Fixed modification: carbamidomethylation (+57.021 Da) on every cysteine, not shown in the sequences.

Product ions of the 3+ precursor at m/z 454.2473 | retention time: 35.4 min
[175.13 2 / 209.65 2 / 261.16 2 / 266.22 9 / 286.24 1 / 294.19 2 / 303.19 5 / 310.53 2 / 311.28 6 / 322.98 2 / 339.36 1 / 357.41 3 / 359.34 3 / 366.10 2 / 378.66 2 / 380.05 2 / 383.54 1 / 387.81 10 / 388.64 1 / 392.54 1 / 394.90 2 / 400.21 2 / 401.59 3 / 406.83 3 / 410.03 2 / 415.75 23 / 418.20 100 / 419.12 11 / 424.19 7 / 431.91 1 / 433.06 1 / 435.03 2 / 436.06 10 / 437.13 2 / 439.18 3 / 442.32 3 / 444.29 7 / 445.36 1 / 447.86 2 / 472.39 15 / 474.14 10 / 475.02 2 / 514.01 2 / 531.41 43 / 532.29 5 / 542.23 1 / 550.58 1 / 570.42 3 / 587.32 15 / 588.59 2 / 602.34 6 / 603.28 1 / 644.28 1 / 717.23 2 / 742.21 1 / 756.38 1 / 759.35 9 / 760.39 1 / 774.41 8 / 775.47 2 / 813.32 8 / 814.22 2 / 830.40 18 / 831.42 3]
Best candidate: IFNVLGDAIDQR
Estimated probability: 0.99
Other candidates: none
Modifications: none
Elemental formula: C60H97N17O19
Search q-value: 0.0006
Source protein: ATP synthase subunit beta, mitochondrial (Tb427.03.1380, Q9GPE9)
Protein positions: 121-132
Observed mass: 1359.720 Da
Order taken from the database: I1-F2, N3-V4, Q11-R12
Fragment annotation: 209.65 [y3++] | 261.16 [b2] | 266.22 [y4++] | 303.19 [y2] | 359.34 [y6++] | 387.81 [y7++] | 406.83 [b8-H2O++] | 415.75 [b8++] | 418.20 [y3] | 419.12 [y3 isotope] | 444.29 [y8++] | 472.39 [b9++] | 474.14 [b4] | 475.02 [b4 isotope] | 531.41 [y4] | 532.29 [y4 isotope] | 570.42 [b5-NH3] | 587.32 [b5] | 602.34 [y5] | 603.28 [y5 isotope] | 759.35 [b7] | 760.39 [b7 isotope] | 774.41 [y7] | 775.47 [y7 isotope] | 830.40 [b8] | 831.42 [b8 isotope]

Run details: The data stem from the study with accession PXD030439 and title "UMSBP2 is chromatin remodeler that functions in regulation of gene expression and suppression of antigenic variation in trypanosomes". The sample analysed here came from Trypanosoma brucei. The sample: material: cell lysate; treatment: affinity pull-down with TbUMSBP2 bait; extract: high-salt eluate, SDS-PAGE gel band, tryptic digest. The proteins had been digested by trypsin. Spectra from LTQ Orbitrap, fragmentation method CID. Fragments were measured at unit resolution, so match them within 0.5 m/z.